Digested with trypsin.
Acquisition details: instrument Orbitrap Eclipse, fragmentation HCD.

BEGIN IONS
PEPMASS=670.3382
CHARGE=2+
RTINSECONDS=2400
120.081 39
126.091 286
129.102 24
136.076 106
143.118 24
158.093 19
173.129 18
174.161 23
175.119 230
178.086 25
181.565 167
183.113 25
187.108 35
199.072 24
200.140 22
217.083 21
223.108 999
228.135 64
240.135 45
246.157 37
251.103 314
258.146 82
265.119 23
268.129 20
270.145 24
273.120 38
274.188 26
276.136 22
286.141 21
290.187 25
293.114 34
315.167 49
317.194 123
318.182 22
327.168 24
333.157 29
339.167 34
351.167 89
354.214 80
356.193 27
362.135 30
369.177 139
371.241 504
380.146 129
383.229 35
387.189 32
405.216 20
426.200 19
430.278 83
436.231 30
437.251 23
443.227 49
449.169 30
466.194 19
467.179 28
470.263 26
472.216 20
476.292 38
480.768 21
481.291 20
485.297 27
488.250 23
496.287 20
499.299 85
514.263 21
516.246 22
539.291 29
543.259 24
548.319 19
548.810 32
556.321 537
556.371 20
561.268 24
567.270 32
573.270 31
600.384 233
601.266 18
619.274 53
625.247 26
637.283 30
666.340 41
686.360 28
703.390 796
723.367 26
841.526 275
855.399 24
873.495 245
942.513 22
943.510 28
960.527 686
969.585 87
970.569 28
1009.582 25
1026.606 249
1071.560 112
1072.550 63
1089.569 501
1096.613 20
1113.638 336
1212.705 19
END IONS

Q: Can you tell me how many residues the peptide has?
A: 11 residues.

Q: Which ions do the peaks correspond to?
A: y1 = 175.119 | y2 = 274.188 | y3 = 371.241 | y4 = 499.299 | y5 = 556.321 | y6 = 703.390 | y7 = 873.495 | y7++ = 437.251 | y8 = 960.527 | y8++ = 480.768 | y9 = 1089.569 | b2 = 251.103 | b3 = 380.146 | b4 = 467.179 | b5 = 637.283 | y1-NH3 = 158.093 | y3-NH3 = 354.214 | y4-H2O = 481.291 | y5-NH3 = 539.291 | y6-NH3 = 686.360 | y8-H2O = 942.513 | y8-NH3 = 943.510 | y9-H2O = 1071.560 | y9-NH3 = 1072.550 | b3-H2O = 362.135 | b4-H2O = 449.169 | b5-H2O = 619.274 | a2 = 223.108 | int. ES-H2O = 199.072 | int. ES = 217.083 | int. SK(+42.01)-H2O = 240.135 | int. SK(+42.01) = 258.146 | int. YE-CO = 265.119 | int. K(+42.01)F-CO = 290.187 | int. YE = 293.114 | int. K(+42.01)F = 318.182 | int. FGQ = 333.157 | int. ESK(+42.01)-H2O = 369.177 | int. ESK(+42.01) = 387.189 | int. SK(+42.01)F = 405.216 | Imm-F = 120.081 | Imm-K(ac)-NH3 = 126.091 | Imm-Y = 136.076 | Imm-K(ac) = 143.118

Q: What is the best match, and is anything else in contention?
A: SYESK(+42.01)FGQPVR, probability 99%

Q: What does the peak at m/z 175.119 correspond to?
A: What appears at m/z 175.119 is y1, namely the last residue (R), charge 1+.

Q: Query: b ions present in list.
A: b2, b3, b4 and b5.